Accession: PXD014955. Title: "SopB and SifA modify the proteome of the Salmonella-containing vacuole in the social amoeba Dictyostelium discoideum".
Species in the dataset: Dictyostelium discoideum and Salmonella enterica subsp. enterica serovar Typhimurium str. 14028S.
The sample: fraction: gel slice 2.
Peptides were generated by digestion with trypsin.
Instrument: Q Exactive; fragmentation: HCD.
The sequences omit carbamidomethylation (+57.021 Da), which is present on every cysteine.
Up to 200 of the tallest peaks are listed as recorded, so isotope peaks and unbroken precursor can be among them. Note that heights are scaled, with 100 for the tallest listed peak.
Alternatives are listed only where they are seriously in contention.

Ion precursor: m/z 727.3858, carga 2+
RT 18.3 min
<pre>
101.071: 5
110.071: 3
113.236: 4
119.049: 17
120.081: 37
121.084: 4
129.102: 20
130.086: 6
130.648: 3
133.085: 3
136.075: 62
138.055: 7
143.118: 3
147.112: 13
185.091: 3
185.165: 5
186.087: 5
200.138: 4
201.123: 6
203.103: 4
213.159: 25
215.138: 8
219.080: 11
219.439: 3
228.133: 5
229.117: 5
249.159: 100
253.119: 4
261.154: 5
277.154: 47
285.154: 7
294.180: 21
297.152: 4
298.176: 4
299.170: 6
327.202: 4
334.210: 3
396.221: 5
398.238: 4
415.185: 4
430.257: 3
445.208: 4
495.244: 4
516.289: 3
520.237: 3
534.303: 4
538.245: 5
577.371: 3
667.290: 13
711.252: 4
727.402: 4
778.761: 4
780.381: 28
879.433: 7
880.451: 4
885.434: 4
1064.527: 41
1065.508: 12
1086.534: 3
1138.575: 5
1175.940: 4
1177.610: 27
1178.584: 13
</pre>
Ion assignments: 147.112 = y1 | 294.180 = y2 | 538.245 = y4 | 667.290 = y5 | 780.381 = y6 | 879.433 = y7 | 1064.527 = y9 | 1177.610 = y10 | 277.154 = b2 | 129.102 = y1-H2O | 130.086 = y1-NH3 | 520.237 = y4-H2O | 495.244 = y8-H2O^2+ | 249.159 = a2 | 185.165 = int. VI-CO | 186.087 = int. GQ | 200.138 = int. QV-CO | 213.159 = int. VI | 228.133 = int. QV | 285.154 = int. GQV | 299.170 = int. IGQ | 398.238 = int. IGQV | 101.071 = Q immonium | 120.081 = F immonium | 136.075 = Y immonium | 121.084 = F immonium iso1
Proposed sequence: YIIGQVIEEDFK
Est. probability: 90%
Monoisotopic mass: 1452.7500 Da; Cleavages seen: 8 of 11; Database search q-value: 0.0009; Order not shown by the fragments: Y1-I2, G4-Q5, E9-D10